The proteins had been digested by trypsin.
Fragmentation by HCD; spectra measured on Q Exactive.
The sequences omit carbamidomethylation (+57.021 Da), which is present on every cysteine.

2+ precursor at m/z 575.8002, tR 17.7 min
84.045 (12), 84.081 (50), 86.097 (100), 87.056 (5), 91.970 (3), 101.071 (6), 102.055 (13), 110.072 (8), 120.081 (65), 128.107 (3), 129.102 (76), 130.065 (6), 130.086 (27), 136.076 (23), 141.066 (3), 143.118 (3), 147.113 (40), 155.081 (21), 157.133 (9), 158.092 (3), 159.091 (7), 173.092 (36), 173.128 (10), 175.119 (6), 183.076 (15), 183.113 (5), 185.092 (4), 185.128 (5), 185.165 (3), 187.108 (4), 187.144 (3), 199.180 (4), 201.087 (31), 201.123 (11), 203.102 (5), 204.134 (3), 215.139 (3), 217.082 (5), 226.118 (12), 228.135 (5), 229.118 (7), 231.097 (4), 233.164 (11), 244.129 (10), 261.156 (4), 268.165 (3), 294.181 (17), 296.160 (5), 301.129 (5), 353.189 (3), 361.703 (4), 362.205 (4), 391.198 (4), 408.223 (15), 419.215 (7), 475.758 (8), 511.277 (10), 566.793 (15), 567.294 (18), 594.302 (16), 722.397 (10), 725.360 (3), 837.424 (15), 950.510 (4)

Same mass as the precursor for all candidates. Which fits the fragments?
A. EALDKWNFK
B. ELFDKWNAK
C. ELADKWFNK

A, that is, EALDKWNFK. b and y ion matches: 12 for A, 2 for B and 9 for C.

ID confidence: secure, 99%
Explained peaks: immonium L/I at 86.097, y1-H2O at 129.102, immonium F at 120.081, immonium K-NH3 at 84.081, y1 at 147.113, a2 at 173.092, b2 at 201.087, y1-NH3 at 130.086, parent-H2O²⁺ iso1 at 567.294, y2 at 294.181, y4 at 594.302, b2-H2O at 183.076, parent-H2O²⁺ at 566.793, y3 at 408.223, y6 at 837.424, a1 at 102.055, immonium E-H2O at 84.045, int. LD-CO at 201.123, y5 at 722.397, y8²⁺ at 511.277, int. DK at 244.129, int. AL-CO at 157.133, y7²⁺ at 475.758, immonium W at 159.091, y6²⁺ at 419.215, int. LD at 229.118, immonium N at 87.056, b3-H2O at 296.160, int. AL at 185.128, int. WN at 301.129, y7 at 950.510, y3-NH3 at 391.198, y5²⁺ at 361.703, b6-H2O at 725.360, y5-NH3²⁺ at 353.189